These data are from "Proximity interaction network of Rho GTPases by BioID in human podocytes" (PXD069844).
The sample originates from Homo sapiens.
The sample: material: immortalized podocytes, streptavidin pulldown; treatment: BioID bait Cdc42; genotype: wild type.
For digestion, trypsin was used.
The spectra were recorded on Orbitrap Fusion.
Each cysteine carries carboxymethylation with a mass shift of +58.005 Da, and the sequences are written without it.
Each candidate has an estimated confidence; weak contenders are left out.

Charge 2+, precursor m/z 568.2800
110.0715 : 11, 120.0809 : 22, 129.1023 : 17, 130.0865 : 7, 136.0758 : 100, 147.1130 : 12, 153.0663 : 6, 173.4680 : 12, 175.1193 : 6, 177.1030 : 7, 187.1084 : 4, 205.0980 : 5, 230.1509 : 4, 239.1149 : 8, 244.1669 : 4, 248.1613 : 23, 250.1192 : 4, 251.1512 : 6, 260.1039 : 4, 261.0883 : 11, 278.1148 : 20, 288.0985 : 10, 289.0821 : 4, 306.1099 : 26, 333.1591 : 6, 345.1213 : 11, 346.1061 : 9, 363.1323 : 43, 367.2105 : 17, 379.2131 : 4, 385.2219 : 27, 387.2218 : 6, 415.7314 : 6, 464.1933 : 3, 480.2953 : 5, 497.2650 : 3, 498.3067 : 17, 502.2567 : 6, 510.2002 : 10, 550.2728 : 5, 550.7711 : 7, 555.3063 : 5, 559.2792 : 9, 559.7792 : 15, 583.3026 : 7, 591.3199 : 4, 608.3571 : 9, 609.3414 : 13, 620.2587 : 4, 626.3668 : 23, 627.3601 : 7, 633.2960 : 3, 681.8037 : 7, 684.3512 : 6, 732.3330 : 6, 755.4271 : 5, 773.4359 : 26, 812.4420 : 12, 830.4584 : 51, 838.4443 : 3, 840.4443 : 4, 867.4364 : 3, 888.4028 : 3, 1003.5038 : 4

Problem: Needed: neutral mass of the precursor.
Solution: Take the m/z, subtract 1.00728, multiply what remains by 2, and you get 1134.545 Da.

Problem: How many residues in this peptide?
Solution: 9 residues.

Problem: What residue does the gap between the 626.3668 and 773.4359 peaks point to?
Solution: Observed difference: 147.0691. Matching residue: phenylalanine (F). Residue mass: 147.0684.

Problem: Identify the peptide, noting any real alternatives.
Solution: {"(+27.99)-NYGFQIHTK": "fairly high"}

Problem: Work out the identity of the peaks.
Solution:
ion	m/z
y1 +K	147.11
y2 +T	248.16
y3 +H	385.22
y4 +I	498.31
y5 +Q	626.37
y6 +F	773.44
y6 2+	387.22
y7 +G	830.46
y7 2+	415.73
y8 2+ +Y	497.27
b2 +(+27.99)-NY	306.11
b3 +G	363.13
b4 +F	510.20
b7 +QIH	888.40
y1-H2O	129.10
y1-NH3	130.09
y2-H2O	230.15
y3-H2O	367.21
y4-H2O	480.30
y5-H2O	608.36
y5-NH3	609.34
y6-H2O	755.43
y7-H2O	812.44
b2-H2O	288.10
b2-NH3	289.08
b3-H2O	345.12
b3-NH3	346.11
a2	278.11
parent-H2O 2+	559.28
int GF-CO	177.10
int GF	205.10
int HT	239.11
int IH	251.15
int GFQ	333.16
int QIH	379.21
imm H	110.07
imm F	120.08
imm Y	136.08

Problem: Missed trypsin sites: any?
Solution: Missed sites: 0.

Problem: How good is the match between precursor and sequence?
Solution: The error is -0.3 ppm, given a calculated m/z of 568.2802.